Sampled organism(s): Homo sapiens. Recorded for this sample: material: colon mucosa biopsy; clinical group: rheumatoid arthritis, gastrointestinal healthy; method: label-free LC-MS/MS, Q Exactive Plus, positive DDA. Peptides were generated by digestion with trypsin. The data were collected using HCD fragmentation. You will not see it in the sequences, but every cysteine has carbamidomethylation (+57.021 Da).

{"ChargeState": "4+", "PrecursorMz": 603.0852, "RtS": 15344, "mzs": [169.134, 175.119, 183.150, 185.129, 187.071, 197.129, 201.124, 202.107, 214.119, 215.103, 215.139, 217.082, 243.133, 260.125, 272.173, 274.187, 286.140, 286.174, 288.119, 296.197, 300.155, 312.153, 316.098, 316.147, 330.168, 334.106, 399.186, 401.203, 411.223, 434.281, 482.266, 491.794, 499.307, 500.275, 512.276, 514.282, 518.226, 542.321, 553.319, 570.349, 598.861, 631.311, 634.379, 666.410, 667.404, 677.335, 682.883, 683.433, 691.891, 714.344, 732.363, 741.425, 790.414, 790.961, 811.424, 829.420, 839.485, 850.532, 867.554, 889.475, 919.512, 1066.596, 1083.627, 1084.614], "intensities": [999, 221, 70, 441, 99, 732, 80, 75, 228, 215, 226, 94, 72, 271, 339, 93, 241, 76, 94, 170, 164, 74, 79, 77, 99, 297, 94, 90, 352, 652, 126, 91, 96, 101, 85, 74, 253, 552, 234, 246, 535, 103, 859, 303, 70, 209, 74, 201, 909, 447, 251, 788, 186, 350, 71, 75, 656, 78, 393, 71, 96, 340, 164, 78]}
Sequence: LAMSDLTPVVDAITDALLAARPR
Probability correct: 0.99
Elemental formula: C105H181N29O33S | Calculated mass: 2408.3097 Da | Precursor mass error: +0.8 ppm | Cleavages seen: 17 of 22 | Taxon: Homo sapiens | Observed mass: 2408.312 Da | Order not fixed by the main ion series: L1-A2, M3-D5, A16-L17, A20-R21
Fragment annotation:
175.119,y1+ +R
272.173,y2+ +P
499.307,y4+ +AR
570.349,y5+ +A
683.433,y6+ +L
867.554,y8+ +AL
434.281,y8++
491.794,y9++ +D
1083.627,y10+ +T
542.321,y10++
598.861,y11++ +I
634.379,y12++ +A
691.891,y13++ +D
741.425,y14++ +V
790.961,y15++ +V
839.485,y16++ +P
185.129,b2+ +LA
518.226,b5+ +MSD
631.311,b6+ +L
732.363,b7+ +T
829.420,b8+ +P
553.319,y5-NH3+
666.410,y6-NH3+
850.532,y8-NH3+
1066.596,y10-NH3+
682.883,y13-H2O++
714.344,b7-H2O+
169.134,internal PV-CO
187.071,internal DA
197.129,internal PV
215.103,internal VD
215.139,internal LT
217.082,internal TD
286.140,internal VDA
286.174,internal AIT
288.119,internal TDA
296.197,internal PVV
300.155,internal DAI
312.153,internal DLT-H2O
316.098,internal MSD-H2O
330.168,internal DLT
334.106,internal MSD
401.203,internal DAIT
411.223,internal PVVD